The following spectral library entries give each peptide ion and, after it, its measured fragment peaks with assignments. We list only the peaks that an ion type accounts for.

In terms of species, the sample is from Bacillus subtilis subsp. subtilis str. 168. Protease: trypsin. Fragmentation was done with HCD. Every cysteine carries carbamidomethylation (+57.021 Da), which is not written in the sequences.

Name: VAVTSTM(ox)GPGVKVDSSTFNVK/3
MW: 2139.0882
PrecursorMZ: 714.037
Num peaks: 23
120.080 20 imm(F)
129.102 100 y1-H2O
130.086 12 y1-NH3
143.117 65 a2
147.112 25 y1
171.112 81 b2
246.179 13 y2
270.179 8 b3
360.223 11 y3
782.401 15 y7
885.438 8 y17++
885.935 13 y17++ 13C
897.426 11 y8
903.959 14 y18-CH4SO++
904.466 17 y18-CH4SO++ 13C
935.958 16 y18++
936.458 21 y18++ 13C
996.490 17 y9
997.505 9 b20++
1124.594 17 y10
1206.648 11 y11-NH3
1207.649 11 y11-NH3 13C
1377.742 8 y13
Posterior probability: 0.98

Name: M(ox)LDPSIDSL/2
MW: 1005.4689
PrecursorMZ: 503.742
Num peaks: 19
132.101 88 y1
197.127 42 b2-CH4SO
201.122 39 y2-H2O
219.133 80 y2
233.131 41 a2
261.125 96 b2
280.163 7 int PSI-H2O
282.107 23 int DPS-H2O
298.173 9 int PSI
300.117 17 int DPS
312.153 26 b3-CH4SO
316.148 31 y3-H2O
358.140 12 b3-H2O
376.152 100 b3
413.201 72 int LDPS
542.224 30 b5-H2O
560.235 35 b5
673.316 10 b6
788.348 11 b7
Posterior probability: 0.99

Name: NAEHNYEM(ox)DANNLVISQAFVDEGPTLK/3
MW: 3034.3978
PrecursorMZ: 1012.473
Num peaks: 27
101.071 14 imm(Q)
102.054 9 imm(E)
110.071 16 imm(H)
120.080 14 imm(F)
129.102 100 y1-H2O
136.075 17 imm(Y)
147.112 18 y1
185.163 14 int LV-CO
186.087 15 b2
201.122 15 int IS
213.159 15 int LV
216.096 14 int SQ
287.132 14 a3
458.295 20 y4
515.316 47 y5
566.231 15 b5
644.240 10 b11-H2O++
644.360 21 y6
710.252 13 b12++
729.294 14 b6
758.286 14 b13-NH3++
759.383 40 y7
858.460 22 y8
1005.524 59 y9
1076.541 50 y10
1191.438 17 b10
1503.791 13 y14
Posterior probability: 0.99